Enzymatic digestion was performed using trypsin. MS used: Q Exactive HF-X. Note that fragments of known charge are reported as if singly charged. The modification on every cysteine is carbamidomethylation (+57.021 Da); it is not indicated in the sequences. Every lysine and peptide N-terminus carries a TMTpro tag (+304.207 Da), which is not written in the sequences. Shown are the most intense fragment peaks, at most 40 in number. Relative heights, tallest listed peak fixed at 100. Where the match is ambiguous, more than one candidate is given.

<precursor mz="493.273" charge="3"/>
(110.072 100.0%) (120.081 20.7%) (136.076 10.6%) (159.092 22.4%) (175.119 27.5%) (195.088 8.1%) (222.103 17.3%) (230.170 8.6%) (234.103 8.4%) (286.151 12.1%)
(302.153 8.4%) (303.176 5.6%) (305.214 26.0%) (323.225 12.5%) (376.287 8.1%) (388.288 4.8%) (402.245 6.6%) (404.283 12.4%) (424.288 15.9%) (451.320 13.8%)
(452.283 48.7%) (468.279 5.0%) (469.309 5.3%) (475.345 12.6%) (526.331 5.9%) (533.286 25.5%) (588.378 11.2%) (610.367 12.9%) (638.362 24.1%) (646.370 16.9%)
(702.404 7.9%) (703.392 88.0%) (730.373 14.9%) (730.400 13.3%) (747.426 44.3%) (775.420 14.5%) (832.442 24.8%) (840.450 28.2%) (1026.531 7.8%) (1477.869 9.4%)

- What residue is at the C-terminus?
  Arginine (R)

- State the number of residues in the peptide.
  The peptide has 9 residues.

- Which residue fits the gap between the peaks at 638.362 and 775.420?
  The match is histidine (H): gap 137.058, residue mass 137.059.

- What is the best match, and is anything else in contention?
  1) FWHGIMVQR | 99%

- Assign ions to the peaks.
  [(110.072, "immonium H"), (703.392, "y6"), (452.283, "b1"), (747.426, "a3"), (840.450, "y7"), (175.119, "y1"), (305.214, "whole tag"), (533.286, "y4"), (832.442, "b4"), (638.362, "b2"), (159.092, "immonium W"), (120.081, "immonium F"), (646.370, "y5"), (424.288, "a1"), (775.420, "b3"), (610.367, "a2"), (286.151, "y2-NH3"), (302.153, "int(GIM)"), (195.088, "int(HG)"), (1026.531, "y8"), (402.245, "y3"), (303.176, "y2")]

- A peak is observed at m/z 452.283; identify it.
  The peak at m/z 452.283 is the ion b1, which here means the first residue (F), charge 1+.

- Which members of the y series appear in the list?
  y1, y2, y3, y4, y5, y6, y7 and y8.

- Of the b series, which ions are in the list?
  b1, b2, b3 and b4.

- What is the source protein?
  Coiled-coil-helix-coiled-coil-helix domain-containing protein 7 (CHCHD7, A0A9F2W7H7), residues 49 to 57.